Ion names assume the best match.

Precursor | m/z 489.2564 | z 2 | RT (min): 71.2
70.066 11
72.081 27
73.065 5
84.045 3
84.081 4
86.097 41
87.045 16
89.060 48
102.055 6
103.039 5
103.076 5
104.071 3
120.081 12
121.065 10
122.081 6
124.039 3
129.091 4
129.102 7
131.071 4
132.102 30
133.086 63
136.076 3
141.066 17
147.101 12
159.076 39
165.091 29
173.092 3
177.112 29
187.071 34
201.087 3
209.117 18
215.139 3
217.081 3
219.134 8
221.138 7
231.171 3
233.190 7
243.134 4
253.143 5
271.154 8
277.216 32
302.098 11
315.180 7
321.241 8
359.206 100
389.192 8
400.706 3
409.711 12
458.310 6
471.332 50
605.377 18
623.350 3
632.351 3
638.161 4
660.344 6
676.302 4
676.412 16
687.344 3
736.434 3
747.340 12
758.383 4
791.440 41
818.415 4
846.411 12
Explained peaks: y1 +L at 132.102 | y2 +V at 231.171 | y4 +RA at 458.310 | y5 +F at 605.377 | y6 +A at 676.412 | y7 +D at 791.440 | b2 +GE at 187.071 | b3 +D at 302.098 | b6 +AFR at 676.302 | b7 +A at 747.340 | b8 +V at 846.411 | a2 at 159.076 | a8 at 818.415 | imm(V) at 72.081 | imm(E-H2O) at 84.045 | imm(L/I) at 86.097 | imm(E) at 102.055 | imm(F) at 120.081
Assignment: GEDAFRAVL [99%]
Modified residues: none
Share of listed intensity explained: 35%
Species: Homo sapiens
Precursor neutral mass: 976.498 Da
Order not fixed by the main ion series: G1-E2

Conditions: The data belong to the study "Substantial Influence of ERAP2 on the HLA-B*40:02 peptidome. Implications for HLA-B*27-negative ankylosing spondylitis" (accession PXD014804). The specimen is from Homo sapiens. Sample conditions: strain: HMy2.C1R transfected with HLA-B*40:02; material: B lymphoblastoid cells; extract: HLA class I-bound peptides (W6/32 immunoaffinity, acid elution). Protease: none. Fragmentation by HCD; spectra measured on Q Exactive.